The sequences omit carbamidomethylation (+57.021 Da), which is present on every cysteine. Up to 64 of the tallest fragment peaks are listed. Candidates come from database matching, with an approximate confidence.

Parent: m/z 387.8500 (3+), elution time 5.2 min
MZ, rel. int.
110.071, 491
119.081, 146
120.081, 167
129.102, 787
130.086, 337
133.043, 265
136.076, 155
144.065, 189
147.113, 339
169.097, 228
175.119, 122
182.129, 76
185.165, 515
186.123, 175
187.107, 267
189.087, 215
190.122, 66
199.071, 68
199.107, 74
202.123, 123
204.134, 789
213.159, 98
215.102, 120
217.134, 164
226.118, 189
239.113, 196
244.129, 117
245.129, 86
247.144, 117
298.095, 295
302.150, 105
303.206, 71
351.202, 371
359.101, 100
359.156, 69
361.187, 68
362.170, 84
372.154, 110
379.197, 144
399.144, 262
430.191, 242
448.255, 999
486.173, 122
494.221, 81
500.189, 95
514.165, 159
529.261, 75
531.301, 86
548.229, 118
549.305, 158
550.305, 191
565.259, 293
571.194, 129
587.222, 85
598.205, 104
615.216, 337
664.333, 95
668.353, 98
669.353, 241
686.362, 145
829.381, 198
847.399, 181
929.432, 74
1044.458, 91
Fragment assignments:
147.113 y1 +K
204.134 y2 +G
351.202 y3 +F
448.255 y4 +P
549.305 y5 +T
686.362 y6 +H
215.102 b2 +VD
129.102 y1-H2O
130.086 y1-NH3
186.123 y2-H2O
668.353 y6-H2O
929.432 y8-H2O
1044.458 y9-H2O
187.107 a2
302.150 int(PFG)
399.144 int(TCH)
500.189 int(TCHT)
110.071 imm. H
120.081 imm. F
133.043 imm. C(cam)
Likeliest peptide: VDTCHTPFGK, high, 99%
Modifications: only the fixed ones; Formula: C50H76N14O16S; Error: -0.2 ppm; Observed mass: 1160.528 Da

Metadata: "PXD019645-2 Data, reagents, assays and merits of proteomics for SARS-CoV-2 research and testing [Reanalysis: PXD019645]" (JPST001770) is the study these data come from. Proteins were proteolysed with trypsin. The instrument used was Orbitrap Fusion Lumos.